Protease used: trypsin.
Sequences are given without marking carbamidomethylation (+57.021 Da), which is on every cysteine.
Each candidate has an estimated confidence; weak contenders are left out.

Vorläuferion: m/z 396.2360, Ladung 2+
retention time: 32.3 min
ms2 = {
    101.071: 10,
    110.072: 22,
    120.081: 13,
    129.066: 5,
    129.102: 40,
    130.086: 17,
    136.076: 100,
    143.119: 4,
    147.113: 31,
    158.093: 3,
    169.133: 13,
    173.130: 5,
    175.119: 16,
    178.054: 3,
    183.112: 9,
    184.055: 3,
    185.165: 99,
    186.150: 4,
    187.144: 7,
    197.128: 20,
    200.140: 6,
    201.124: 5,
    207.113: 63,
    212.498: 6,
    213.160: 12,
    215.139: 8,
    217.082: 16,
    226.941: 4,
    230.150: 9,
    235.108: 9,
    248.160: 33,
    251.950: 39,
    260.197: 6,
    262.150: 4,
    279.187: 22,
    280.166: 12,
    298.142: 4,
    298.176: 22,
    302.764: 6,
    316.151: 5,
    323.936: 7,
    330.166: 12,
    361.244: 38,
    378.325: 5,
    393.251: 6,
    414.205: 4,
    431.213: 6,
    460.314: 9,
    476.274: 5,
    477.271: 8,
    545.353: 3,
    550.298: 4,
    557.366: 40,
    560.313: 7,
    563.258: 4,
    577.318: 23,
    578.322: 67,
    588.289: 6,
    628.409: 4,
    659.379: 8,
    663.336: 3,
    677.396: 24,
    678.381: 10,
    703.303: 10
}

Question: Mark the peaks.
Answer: 147.113 (y1 +K) | 260.197 (y2 +I) | 361.244 (y3 +T) | 460.314 (y4 +V) | 557.366 (y5 +P) | 279.187 (y5 2+) | 628.409 (y6 +A) | 235.108 (b2 +YA) | 129.102 (y1-H2O) | 130.086 (y1-NH3) | 207.113 (a2) | 280.166 (int(PVT-H2O)) | 298.176 (int(PVT)) | 136.076 (immonium Y)

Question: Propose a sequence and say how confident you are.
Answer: YAPVTIK
ID confidence: high
Runners-up: none

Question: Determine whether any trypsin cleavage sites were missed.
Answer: It has none.

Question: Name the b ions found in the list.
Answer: b2.

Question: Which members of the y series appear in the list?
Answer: y1, y2, y3, y4, y5 and y6.